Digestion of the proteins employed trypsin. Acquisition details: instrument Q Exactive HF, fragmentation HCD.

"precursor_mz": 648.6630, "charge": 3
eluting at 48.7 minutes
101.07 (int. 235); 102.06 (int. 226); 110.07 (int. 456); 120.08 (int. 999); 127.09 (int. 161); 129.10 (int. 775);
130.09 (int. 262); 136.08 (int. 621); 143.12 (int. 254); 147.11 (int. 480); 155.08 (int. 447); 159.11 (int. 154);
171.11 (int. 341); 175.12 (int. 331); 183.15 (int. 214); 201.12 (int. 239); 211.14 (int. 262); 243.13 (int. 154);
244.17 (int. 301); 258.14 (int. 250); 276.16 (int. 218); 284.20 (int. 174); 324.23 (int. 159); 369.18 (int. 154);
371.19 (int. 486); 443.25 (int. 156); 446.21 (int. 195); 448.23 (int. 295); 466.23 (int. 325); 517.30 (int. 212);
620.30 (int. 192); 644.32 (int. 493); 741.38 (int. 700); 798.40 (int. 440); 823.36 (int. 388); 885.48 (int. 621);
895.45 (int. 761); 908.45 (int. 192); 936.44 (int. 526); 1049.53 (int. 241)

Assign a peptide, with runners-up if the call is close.
LGN[Deamidated]AVDHDLLPGPPGVDEK
P(correct): 90%

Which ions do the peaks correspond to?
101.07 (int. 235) [?]; 102.06 (int. 226) [Imm-E]; 110.07 (int. 456) [Imm-H]; 120.08 (int. 999) [?]; 127.09 (int. 161) [int PG-28]; 129.10 (int. 775) [y1-18];
130.09 (int. 262) [y1-17]; 136.08 (int. 621) [?]; 143.12 (int. 254) [a2]; 147.11 (int. 480) [y1]; 155.08 (int. 447) [int PG]; 159.11 (int. 154) [?];
171.11 (int. 341) [b2]; 175.12 (int. 331) [?]; 183.15 (int. 214) [int LP-28]; 201.12 (int. 239) [?]; 211.14 (int. 262) [int LP]; 243.13 (int. 154) [?];
244.17 (int. 301) [?]; 258.14 (int. 250) [a3]; 276.16 (int. 218) [y2]; 284.20 (int. 174) [?]; 324.23 (int. 159) [int LLP]; 369.18 (int. 154) [int PGVD];
371.19 (int. 486) [y7^2]; 443.25 (int. 156) [?]; 446.21 (int. 195) [?]; 448.23 (int. 295) [y9^2]; 466.23 (int. 325) [int PPGVD]; 517.30 (int. 212) [?];
620.30 (int. 192) [?]; 644.32 (int. 493) [y6]; 741.38 (int. 700) [y7]; 798.40 (int. 440) [y8]; 823.36 (int. 388) [b8]; 885.48 (int. 621) [?];
895.45 (int. 761) [y9]; 908.45 (int. 192) [a9]; 936.44 (int. 526) [b9]; 1049.53 (int. 241) [b10]